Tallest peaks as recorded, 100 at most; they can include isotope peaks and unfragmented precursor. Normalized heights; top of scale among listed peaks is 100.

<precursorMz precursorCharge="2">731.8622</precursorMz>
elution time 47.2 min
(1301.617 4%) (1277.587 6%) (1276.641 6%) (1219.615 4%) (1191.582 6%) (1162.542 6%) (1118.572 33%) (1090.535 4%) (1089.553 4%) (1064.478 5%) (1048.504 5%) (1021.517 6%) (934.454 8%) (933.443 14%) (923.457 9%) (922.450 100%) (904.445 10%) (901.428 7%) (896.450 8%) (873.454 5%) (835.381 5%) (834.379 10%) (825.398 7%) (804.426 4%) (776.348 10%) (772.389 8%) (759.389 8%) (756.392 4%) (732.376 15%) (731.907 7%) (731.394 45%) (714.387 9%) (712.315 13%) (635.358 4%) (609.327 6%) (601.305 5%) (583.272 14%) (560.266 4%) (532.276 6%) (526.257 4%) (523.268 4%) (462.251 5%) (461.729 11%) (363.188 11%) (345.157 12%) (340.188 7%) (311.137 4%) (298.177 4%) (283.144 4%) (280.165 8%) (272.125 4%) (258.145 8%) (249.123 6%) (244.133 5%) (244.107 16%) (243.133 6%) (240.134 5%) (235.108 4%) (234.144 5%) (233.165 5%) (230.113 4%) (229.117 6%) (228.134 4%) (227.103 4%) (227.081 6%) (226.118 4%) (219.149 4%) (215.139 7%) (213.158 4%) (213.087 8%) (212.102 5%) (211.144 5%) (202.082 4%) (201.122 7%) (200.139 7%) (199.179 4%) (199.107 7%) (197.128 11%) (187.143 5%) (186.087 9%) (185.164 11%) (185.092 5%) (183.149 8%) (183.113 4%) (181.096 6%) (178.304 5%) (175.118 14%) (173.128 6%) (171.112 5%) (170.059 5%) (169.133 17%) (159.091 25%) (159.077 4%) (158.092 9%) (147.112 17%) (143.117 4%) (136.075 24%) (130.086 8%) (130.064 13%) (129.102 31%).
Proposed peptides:
1) WGTPVPLEGYTDK (firm)
Chemical formula: C68H99N15O21 | Precursor mass error: -2.8 ppm | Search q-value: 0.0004
Peak annotations:
ion	m/z
y1	147.112
y3	363.188
y4	526.257
y5	583.272
y6	712.315
y7	825.398
y8	922.450
y8^2+	461.729
y9	1021.517
y10	1118.572
y11	1219.615
y12	1276.641
b2	244.107
b3	345.157
y1-H2O	129.102
y1-NH3	130.086
y8-H2O	904.445
y11-H2O^2+	601.305
b5-H2O	523.268
internal TPV-H2O	280.165
internal TPV	298.177
internal PLE	340.188
imm(Y)	136.075
imm(W)	159.091
y8 isotope	923.457

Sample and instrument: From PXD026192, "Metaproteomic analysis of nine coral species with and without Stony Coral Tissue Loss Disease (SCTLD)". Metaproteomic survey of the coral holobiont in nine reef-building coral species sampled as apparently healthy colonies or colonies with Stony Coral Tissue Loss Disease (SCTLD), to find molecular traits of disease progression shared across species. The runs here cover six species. The sample: organism: Dichocoenia stokesii; material: coral nubbin (tissue with skeleton). Proteolytic enzyme: trypsin. The data come from Orbitrap Fusion Lumos.